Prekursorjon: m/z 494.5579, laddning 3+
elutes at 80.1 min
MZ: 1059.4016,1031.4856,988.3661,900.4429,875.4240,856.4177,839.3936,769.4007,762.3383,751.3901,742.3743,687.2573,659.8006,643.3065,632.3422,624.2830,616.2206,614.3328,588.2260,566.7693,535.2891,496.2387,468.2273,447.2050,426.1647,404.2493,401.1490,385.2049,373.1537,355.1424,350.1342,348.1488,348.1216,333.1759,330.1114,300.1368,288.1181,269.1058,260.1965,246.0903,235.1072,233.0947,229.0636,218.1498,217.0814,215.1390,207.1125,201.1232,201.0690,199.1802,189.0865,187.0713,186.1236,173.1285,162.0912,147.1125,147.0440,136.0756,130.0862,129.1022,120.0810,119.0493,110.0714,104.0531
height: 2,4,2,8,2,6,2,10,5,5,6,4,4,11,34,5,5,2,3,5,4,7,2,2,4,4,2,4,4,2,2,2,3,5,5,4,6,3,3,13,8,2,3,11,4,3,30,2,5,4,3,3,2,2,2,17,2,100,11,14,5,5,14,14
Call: YADTMMHPMGSIK
P(correct): 0.99
Other contenders: none close
Elemental formula: C63H100N16O19S3; Calculated mass: 1480.6513 Da; Intensity explained: 72%; Cleavages seen: 11 of 12; Neutral mass: 1480.652 Da; Cleavage: one end was not made by the enzyme; Order not shown by the fragments: G10-S11
Fragment ions: y1 147.1125, y2 260.1965, y4 404.2493, y5 535.2891, y6 632.3422, y7 769.4007, y7 2+ 385.2049, y8 900.4429, y9 1031.4856, y10 2+ 566.7693, y11 2+ 624.2830, y12 2+ 659.8006, b2 235.1072, b3 350.1342, y1-H2O 129.1022, y1-NH3 130.0862, y6-H2O 614.3328, y7-H2O 751.3901, a2 207.1125, SI-CO internal 173.1285, AD internal 187.0713, DT-CO internal 189.0865, SI internal 201.1232, DT internal 217.0814, TM internal 233.0947, MH internal 269.1058, ADT internal 288.1181, DTM-H2O internal 330.1114, DTM internal 348.1216, PMGS internal 373.1537, imm(M) 104.0531, imm(H) 110.0714, imm(Y) 136.0756

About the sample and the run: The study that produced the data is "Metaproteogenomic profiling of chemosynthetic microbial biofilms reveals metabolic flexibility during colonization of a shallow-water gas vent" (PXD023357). The sample: organism: microbial mat metagenome (Epsilon- and Gammaproteobacteria); material: filamentous microbial biofilm; setting: shallow-water marine gas vent, about 3 m depth; extract: total protein, Laemmli buffer and urea, in-gel trypsin digest; method: label-free nanoLC-MS/MS, C18, Q Exactive HF, data-dependent acquisition. The sample was digested using trypsin.